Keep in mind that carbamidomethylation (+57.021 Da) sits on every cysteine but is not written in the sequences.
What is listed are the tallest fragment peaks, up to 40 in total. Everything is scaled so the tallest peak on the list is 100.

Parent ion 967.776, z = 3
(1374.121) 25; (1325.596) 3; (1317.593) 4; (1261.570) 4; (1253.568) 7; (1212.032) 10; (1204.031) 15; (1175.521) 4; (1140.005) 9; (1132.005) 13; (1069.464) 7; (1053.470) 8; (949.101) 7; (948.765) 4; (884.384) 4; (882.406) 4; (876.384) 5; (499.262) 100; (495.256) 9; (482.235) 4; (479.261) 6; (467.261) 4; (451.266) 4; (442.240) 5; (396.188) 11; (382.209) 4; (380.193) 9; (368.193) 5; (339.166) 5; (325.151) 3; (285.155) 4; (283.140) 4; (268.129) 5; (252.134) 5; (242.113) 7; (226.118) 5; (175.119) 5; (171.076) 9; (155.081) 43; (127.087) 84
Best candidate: GPP(+15.99)GAVGSP(+15.99)GVNGAP(+15.99)GEAGRDGNPGNDGPP(+15.99)GR
Conf.: 35%
Competing matches: none close
Neutral mass: 2900.306 Da
Identified fragments: 175.119 y1, 442.240 y4, 499.262 y5, 882.406 y9, 1053.470 y11, 876.384 y18 2+, 1132.005 y24 2+, 1175.521 y25 2+, 1204.031 y26 2+, 1253.568 y27 2+, 1317.593 y29 2+, 1374.121 y30 2+, 948.765 y31 3+, 155.081 b2, 268.129 b3, 325.151 b4, 396.188 b5, 495.256 b6, 482.235 y5-NH3, 127.087 a2, 368.193 a5, 467.261 a6, 171.076 P(+15.99)G internal, 242.113 P(+15.99)GA internal, 285.155 GAVG internal, 339.166 PP(+15.99)GA internal, 949.101 y31 3+ M+1

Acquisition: The sample originates from Homo sapiens. Conditions of this sample: material: anterior tibialis tendon; extract: fascicle (laser capture). Protease used: trypsin. Acquisition was done on Q Exactive.